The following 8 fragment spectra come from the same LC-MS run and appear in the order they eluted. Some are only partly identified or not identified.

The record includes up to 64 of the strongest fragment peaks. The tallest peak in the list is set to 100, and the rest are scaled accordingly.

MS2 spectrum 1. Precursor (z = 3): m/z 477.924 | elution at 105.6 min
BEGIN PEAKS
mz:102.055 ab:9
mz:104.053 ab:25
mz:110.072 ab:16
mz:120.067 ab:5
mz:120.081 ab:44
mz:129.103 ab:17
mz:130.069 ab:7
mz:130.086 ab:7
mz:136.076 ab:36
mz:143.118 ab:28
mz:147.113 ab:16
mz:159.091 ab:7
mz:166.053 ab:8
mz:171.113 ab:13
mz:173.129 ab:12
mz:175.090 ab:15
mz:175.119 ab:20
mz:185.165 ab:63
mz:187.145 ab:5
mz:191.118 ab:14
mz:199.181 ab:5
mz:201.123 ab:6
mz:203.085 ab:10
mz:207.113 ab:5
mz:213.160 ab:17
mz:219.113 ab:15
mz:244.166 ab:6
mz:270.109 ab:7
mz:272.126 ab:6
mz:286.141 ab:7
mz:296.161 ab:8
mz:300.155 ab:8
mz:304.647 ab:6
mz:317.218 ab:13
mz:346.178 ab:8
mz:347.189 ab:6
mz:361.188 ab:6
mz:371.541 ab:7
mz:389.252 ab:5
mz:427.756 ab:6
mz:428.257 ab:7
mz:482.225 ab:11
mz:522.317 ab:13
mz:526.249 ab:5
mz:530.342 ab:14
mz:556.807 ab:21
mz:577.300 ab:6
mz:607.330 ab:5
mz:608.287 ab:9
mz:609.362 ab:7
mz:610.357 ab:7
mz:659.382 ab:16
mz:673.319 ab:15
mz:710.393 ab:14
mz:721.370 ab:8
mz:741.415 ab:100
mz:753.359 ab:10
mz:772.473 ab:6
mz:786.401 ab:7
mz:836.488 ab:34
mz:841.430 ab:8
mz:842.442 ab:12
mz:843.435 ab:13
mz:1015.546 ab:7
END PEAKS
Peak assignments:
  102.06 imm. E
  120.08 imm. F
  175.12 y1
  191.12 a2
  219.11 b2
  371.54 y10 3+
  530.34 y4
  556.81 y10 2+
  607.33 y11 2+
  659.38 y5
  772.47 y6
  1015.55 y9
Best candidate: FATPGDALEGLK(cam)R (confidence 0.70)

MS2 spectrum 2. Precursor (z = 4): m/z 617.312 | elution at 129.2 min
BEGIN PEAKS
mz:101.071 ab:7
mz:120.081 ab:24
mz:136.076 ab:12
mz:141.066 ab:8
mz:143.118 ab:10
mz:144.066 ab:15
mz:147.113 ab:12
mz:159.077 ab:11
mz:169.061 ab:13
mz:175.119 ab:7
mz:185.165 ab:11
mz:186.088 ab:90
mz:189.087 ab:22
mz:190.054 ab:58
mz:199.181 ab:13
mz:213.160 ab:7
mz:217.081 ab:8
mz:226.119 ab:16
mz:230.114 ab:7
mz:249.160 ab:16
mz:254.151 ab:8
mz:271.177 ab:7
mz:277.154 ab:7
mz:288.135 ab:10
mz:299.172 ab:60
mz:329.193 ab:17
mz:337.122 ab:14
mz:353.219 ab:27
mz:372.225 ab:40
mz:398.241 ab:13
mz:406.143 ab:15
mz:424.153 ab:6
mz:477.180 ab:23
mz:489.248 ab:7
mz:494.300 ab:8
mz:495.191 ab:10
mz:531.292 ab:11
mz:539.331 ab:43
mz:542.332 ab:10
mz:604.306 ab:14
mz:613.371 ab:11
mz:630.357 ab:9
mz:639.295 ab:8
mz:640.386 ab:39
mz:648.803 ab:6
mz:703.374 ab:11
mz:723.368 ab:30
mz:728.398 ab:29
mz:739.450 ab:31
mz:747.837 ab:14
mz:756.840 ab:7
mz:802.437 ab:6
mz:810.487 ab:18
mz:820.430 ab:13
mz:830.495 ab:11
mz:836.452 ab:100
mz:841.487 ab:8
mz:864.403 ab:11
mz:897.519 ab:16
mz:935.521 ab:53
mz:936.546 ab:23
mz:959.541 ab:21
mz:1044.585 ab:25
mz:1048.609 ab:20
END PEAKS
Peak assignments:
  101.07 imm. Q
  120.08 imm. F
  147.11 y1
  189.09 a2
  217.08 b2
  372.23 y3
  542.33 y5
  613.37 y6
  728.40 y7
  747.84 b14-H2O 2+
  756.84 b14 2+
  841.49 y8
  936.55 y9-H2O
Best candidate: DTSAAVTHSEHFQTLLDAGLPQK (confidence 0.90)
Molecular formula: C107H168N30O37
Calculated monoisotopic mass: 2465.2187 Da
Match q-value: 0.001
Order not shown by the fragments: D1-T2, S3-T14, G19-L20, P21-Q22

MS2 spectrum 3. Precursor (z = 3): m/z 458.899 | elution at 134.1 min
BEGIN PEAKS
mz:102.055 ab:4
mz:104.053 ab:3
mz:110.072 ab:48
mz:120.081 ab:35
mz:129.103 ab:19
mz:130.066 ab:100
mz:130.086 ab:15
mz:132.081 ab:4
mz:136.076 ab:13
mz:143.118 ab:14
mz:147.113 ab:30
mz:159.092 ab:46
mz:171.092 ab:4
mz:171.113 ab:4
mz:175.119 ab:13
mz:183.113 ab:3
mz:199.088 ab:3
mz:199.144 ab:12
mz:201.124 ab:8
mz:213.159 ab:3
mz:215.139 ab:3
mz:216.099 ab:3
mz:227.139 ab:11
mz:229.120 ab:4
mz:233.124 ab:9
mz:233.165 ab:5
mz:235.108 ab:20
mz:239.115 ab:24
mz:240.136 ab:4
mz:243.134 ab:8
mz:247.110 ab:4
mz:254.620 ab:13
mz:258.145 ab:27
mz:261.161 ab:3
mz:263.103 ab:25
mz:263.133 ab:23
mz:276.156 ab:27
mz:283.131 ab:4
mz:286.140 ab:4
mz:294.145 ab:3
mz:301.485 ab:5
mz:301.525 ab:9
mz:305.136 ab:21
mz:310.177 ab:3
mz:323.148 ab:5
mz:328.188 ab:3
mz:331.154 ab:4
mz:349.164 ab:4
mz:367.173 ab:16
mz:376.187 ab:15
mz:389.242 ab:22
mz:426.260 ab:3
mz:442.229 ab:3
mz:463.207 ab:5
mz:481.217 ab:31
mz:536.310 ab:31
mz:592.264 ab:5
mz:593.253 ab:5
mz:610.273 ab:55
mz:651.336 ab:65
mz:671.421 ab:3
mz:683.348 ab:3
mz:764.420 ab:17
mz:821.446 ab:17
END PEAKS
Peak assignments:
  102.06 imm. E
  110.07 imm. H
  120.08 imm. F
  129.10 y1-H2O
  130.09 y1-NH3
  143.12 internal GI-CO
  147.11 y1
  159.09 imm. W
  171.11 internal GI
  201.12 internal ID-CO
  215.14 internal LE-CO
  229.12 internal ID
  233.17 internal FL-CO
  235.11 internal DF-CO
  239.12 b2
  243.13 internal LE
  258.15 y2-H2O
  261.16 internal FL
  263.10 internal DF
  276.16 y2
  286.14 internal GID
  349.16 b3-H2O
  367.17 b3
  376.19 internal IDF
  389.24 y3
  536.31 y4
  592.26 b5-H2O
  593.25 b5-NH3
  610.27 b5
  651.34 y5
  764.42 y6
  821.45 y7
Best candidate: HTQWGIDFLEK isolated at M+1 (confidence 0.99)
Molecular formula: C64H92N16O18
Calculated monoisotopic mass: 1372.6776 Da
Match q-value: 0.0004
Order not shown by the fragments: H1-T2

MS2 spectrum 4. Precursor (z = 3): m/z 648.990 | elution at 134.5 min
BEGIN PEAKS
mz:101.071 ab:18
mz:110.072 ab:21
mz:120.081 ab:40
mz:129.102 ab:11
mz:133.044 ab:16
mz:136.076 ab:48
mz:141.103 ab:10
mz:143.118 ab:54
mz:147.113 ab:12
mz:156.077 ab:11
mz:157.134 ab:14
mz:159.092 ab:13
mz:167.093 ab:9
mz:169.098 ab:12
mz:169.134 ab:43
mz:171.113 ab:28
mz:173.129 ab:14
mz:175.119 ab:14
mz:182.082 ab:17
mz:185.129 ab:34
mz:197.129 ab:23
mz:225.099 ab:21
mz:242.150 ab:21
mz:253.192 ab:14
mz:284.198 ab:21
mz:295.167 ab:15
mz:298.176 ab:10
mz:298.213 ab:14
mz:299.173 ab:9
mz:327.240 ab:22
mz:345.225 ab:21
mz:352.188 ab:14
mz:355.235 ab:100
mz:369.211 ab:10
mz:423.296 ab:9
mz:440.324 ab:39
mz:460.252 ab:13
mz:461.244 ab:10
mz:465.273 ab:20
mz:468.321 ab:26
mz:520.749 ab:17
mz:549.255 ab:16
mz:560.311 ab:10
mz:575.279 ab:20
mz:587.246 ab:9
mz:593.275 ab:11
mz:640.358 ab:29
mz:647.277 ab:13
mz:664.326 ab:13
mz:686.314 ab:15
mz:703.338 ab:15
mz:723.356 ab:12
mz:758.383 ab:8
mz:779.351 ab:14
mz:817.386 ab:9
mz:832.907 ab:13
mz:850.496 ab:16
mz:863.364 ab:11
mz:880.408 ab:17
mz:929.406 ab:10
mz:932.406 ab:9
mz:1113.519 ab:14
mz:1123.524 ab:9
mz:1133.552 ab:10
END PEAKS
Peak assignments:
  101.07 imm. Q
  110.07 imm. H
  120.08 imm. F
  136.08 imm. Y
  156.08 y1
  369.21 b7 2+
  640.36 b6
  647.28 y5
  817.39 y7
  850.50 b8
  932.41 y8
Best candidate: AFRPPAPLYDGLYQEAH (confidence 0.85)
Molecular formula: C91H129N23O25
Calculated monoisotopic mass: 1943.9530 Da
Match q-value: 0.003
Order not shown by the fragments: A1-A6, G11-L12, Y13-A16

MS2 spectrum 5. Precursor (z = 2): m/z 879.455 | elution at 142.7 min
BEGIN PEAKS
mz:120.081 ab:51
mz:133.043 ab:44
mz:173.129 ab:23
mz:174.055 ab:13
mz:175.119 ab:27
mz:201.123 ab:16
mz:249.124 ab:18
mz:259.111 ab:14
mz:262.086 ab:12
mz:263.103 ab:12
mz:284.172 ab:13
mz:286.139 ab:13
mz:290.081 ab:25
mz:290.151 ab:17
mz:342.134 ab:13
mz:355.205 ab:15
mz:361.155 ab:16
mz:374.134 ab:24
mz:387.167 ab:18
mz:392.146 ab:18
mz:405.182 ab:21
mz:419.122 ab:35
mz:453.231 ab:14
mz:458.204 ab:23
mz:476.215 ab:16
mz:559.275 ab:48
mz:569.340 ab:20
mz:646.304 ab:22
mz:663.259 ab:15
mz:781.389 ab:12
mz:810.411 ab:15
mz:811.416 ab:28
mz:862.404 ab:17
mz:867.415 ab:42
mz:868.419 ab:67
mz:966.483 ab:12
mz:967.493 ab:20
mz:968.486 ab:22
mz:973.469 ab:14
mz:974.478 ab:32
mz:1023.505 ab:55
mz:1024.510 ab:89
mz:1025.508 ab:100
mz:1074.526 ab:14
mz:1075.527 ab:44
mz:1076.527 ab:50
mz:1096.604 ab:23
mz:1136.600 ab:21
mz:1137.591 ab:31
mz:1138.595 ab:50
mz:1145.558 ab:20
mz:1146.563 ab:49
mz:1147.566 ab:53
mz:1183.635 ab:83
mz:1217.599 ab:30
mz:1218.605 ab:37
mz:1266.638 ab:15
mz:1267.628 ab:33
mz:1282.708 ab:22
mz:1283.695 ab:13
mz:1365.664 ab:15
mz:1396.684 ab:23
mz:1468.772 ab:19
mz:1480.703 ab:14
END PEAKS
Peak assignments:
  284.17 y2
  290.15 b2
  355.21 y3
  387.17 b3-H2O
  405.18 b3
  458.20 b4-H2O
  476.22 b4
  569.34 y5
  1096.60 y10
  1183.64 y11
  1282.71 y12
  1468.77 y14
Best candidate: VW(kyn)DAVSGDELITLAHK (confidence 0.90)
Molecular formula: C78H124N20O26
Calculated monoisotopic mass: 1756.8996 Da
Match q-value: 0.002
Order not shown by the fragments: V1-W2, G7-I11, T12-L13, H15-K16

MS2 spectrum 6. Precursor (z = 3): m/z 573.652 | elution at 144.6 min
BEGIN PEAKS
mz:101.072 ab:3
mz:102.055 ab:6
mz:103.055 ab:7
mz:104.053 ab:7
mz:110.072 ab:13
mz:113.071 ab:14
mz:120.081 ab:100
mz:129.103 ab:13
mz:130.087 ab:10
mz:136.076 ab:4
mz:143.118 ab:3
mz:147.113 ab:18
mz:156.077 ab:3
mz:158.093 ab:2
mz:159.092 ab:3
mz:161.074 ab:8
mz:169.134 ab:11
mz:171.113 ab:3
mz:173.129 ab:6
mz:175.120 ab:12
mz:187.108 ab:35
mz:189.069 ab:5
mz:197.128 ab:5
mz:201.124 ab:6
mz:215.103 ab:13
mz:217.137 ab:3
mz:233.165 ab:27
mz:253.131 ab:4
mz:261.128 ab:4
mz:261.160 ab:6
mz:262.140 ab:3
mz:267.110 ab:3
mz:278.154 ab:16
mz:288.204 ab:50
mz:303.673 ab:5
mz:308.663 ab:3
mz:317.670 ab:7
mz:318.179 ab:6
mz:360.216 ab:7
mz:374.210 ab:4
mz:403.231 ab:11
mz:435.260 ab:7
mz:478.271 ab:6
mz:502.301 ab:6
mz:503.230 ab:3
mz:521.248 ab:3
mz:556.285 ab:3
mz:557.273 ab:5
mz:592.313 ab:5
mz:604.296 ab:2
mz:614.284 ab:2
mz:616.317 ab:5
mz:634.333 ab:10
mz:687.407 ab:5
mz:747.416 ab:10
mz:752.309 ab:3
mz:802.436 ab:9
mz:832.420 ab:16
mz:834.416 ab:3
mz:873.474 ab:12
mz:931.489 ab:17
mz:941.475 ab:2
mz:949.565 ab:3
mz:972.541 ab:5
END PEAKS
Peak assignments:
  101.07 imm. Q
  102.06 imm. E
  110.07 imm. H
  129.10 y1-H2O
  130.09 y1-NH3
  147.11 y1
  261.13 b5 2+
  308.66 b6-H2O 2+
  317.67 b6 2+
  374.21 b7 2+
  521.25 b5
  616.32 b6-H2O
  634.33 b6
  687.41 y6
  747.42 b7
  802.44 y7
  873.47 y8
  972.54 y9
Best candidate: PGQHTLIVADAENLLK (confidence 0.90)
Molecular formula: C76H127N21O24
Calculated monoisotopic mass: 1717.9363 Da
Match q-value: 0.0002
Order not shown by the fragments: P1-T5, A11-L15

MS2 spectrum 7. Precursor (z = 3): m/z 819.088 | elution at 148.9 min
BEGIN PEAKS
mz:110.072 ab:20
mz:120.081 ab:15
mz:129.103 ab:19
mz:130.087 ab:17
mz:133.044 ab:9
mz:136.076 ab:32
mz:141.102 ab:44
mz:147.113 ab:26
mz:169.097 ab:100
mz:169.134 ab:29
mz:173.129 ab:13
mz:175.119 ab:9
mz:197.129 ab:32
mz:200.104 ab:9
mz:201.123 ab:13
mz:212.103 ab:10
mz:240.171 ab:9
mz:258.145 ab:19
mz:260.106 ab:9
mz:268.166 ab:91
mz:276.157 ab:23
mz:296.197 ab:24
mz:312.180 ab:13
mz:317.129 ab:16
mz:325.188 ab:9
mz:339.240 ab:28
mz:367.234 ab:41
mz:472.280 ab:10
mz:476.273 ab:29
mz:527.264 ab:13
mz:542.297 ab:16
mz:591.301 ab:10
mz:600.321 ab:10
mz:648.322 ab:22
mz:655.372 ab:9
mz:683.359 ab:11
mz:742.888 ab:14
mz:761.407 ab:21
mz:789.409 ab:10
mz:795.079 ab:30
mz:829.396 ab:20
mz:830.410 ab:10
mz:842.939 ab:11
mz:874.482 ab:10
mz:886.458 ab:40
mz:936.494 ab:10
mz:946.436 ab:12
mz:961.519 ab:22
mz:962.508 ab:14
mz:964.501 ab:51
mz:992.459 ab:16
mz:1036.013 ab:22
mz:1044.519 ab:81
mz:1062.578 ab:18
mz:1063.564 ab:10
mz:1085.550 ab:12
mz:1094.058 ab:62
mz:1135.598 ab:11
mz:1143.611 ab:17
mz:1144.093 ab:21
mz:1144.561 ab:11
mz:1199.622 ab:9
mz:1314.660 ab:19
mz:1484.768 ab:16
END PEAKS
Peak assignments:
  110.07 imm. H
  129.10 y1-H2O
  130.09 y1-NH3
  133.04 imm. C(cam)
  141.10 a2
  147.11 y1
  169.10 b2
  169.13 internal PV-CO
  173.13 internal SL-CO
  197.13 internal PV
  201.12 internal SL
  240.17 a3
  258.15 y2-H2O
  260.11 internal VC(cam)
  268.17 b3
  276.16 y2
  296.20 internal PVV
  317.13 internal VC(cam)G
  339.24 a4
  367.23 b4
  476.27 y4
  527.26 b5
  591.30 y5
  600.32 y11 2+
  648.32 y6
  683.36 b7
  742.89 y14 2+
  761.41 y7
  795.08 y23 3+
  842.94 y16 2+
  874.48 y8
  886.46 y17 2+
  961.52 y9
  964.50 y19 2+
  1036.01 y20-NH3 2+
  1044.52 y20 2+
  1062.58 y10
  1085.55 y21-NH3 2+
  1094.06 y21 2+
  1199.62 y11
  1314.66 y12
  1484.77 y14
Best candidate: APVVC(cam)GVSSLGIDHTSILGDTVEK isolated at M+1 (confidence 0.99)
Molecular formula: C105H176N28O37S
Calculated monoisotopic mass: 2453.2472 Da
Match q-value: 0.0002
Order not shown by the fragments: G6-V7, S9-L10, G11-I12, T21-V22

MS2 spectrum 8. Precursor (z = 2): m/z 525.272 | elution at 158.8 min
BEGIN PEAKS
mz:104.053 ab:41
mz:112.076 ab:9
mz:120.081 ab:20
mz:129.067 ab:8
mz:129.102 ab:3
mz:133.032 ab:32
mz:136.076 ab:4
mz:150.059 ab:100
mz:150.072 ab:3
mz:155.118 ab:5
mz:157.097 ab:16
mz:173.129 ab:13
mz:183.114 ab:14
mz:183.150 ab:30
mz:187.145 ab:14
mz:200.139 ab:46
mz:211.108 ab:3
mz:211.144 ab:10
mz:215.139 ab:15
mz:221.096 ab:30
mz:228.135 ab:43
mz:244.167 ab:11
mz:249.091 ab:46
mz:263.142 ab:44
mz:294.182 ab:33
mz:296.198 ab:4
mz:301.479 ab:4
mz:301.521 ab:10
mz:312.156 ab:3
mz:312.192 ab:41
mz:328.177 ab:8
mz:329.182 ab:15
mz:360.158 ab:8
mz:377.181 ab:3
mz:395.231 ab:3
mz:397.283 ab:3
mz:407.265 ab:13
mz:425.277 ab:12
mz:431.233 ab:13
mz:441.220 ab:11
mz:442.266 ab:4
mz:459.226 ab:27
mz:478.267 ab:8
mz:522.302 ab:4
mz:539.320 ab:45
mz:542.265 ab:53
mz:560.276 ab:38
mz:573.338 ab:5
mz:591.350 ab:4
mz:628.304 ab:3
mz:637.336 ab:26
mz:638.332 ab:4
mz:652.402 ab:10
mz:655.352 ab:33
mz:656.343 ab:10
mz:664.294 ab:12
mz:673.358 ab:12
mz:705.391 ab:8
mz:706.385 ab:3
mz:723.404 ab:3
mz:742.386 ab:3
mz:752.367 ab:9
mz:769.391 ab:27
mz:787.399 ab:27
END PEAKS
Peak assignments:
  104.05 imm. M
  150.06 y1
  183.15 internal PI-CO
  187.15 internal IT-CO
  200.14 internal IN-CO
  211.14 internal PI
  215.14 internal IT
  221.10 a2
  228.14 internal IN
  249.09 b2
  263.14 y2
  294.18 internal TPI-H2O
  312.19 internal TPI
  329.18 internal TIN
  360.16 y3-NH3
  377.18 y3
  395.23 b4-CH4SO
  425.28 internal PITI
  431.23 a4
  441.22 b4-H2O
  442.27 internal ITIN
  459.23 b4
  539.32 internal PITIN
  542.27 b5-H2O
  560.28 b5
  652.40 internal PITINL
  655.35 b6-H2O
  673.36 b6
  723.40 b7-CH4SO
  769.39 b7-H2O
  787.40 b7
Best candidate: M(ox)TPITINLM (confidence 0.99)
Molecular formula: C45H80N10O14S2
Calculated monoisotopic mass: 1048.5297 Da
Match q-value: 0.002
Order not shown by the fragments: M1-T2, P3-I4

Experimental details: Sample conditions: organism: Gallus gallus; fraction: high-pH fraction 7. The peptides result from digestion with trypsin. Which instrument and fragmentation? Q Exactive and HCD.